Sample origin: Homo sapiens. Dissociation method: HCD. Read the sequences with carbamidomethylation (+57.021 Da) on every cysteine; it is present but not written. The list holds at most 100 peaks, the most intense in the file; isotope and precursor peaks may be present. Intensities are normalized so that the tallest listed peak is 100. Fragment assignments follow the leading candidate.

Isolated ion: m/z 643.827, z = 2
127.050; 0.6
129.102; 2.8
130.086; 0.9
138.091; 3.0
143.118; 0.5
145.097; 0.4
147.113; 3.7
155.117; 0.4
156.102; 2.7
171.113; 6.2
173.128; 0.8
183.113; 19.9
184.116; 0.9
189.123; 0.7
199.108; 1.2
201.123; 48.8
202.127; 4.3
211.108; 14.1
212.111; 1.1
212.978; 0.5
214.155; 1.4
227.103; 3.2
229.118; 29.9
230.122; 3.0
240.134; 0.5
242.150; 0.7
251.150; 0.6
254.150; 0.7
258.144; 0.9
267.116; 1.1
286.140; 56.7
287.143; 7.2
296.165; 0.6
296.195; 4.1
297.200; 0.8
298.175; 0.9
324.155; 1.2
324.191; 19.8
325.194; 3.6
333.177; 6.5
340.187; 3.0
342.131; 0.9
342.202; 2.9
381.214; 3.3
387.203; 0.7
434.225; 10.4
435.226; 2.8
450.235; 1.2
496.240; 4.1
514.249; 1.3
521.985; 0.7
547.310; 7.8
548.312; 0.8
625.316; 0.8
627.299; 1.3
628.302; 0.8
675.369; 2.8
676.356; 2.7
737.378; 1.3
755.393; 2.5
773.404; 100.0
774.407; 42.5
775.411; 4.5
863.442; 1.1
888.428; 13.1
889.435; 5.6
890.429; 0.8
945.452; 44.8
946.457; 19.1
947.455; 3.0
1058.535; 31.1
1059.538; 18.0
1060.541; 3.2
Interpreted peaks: y1 = 147.113, y3 = 333.177, y4 = 434.225, y5 = 547.310, y6 = 676.356, y7 = 773.404, y7++ = 387.203, y8 = 888.428, y9 = 945.452, y10 = 1058.535, b2 = 229.118, b3 = 342.202, b5 = 514.249, y1-H2O = 129.102, y1-NH3 = 130.086, y2-H2O = 258.144, y7-H2O = 755.393, b2-H2O = 211.108, b3-H2O = 324.191, b4-H2O = 381.214, b5-H2O = 496.240, a2 = 201.123, LG-CO internal = 143.118, LG internal = 171.113, PE-CO internal = 199.108, PE internal = 227.103, LGD internal = 286.140, PEL internal = 340.187, DPE internal = 342.131, PELTGE internal = 627.299, a2 13C = 202.127, b2-H2O 13C = 212.111, b2 13C = 230.122, LGD internal 13C = 287.143, b3-H2O 13C = 325.194, y4 13C = 435.226, y5 13C = 548.312, PELTGE internal 13C = 628.302, y7 13C = 774.407, y7 13C2 = 775.411, y8 13C = 889.435, y9 13C = 946.457, y9 13C2 = 947.455, y10 13C = 1059.538, y10 13C2 = 1060.541
Candidates, best first: {"EVLGDPELTGEK": "99%"}
Modified residues: none; Calculated monoisotopic mass: 1285.6402 Da; Explained intensity: 91%; Measured neutral mass: 1285.639 Da